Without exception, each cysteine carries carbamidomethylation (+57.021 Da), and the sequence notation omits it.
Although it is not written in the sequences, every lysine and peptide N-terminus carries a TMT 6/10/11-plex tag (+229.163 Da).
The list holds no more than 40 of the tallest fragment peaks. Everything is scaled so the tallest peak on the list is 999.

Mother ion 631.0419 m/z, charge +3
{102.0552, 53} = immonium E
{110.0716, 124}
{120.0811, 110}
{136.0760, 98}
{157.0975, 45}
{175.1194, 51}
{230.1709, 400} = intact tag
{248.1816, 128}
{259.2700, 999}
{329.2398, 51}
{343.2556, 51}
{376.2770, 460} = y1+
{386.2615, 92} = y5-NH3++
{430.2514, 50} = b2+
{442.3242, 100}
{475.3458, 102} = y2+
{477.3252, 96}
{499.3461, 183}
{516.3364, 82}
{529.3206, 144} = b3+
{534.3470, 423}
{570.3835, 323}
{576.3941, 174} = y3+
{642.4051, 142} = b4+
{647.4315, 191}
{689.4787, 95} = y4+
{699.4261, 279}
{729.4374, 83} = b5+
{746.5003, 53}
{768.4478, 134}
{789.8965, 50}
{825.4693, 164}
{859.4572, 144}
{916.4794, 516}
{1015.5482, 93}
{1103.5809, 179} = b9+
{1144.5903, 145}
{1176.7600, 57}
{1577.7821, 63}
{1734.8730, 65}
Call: AEVLSTGTDVLTVK
Probability: 99%
Competing matches: none close
Modifications: only the fixed ones
Precursor mass error: -2.1 ppm
Matched intensity: 29%
Backbone bonds with an ion: 9 of 13
Taxon: Bacillus subtilis
Measured neutral mass: 1890.104 Da
Residues the ladder does not order: A1-E2, T6-D9

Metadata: The sample comes from Bacillus subtilis PY79. Experimental condition: strain: PY79; material: mature spores; extract: high pH reversed-phase peptide fraction; fraction: 4. Protein digestion was performed with trypsin. MS used: Orbitrap Fusion.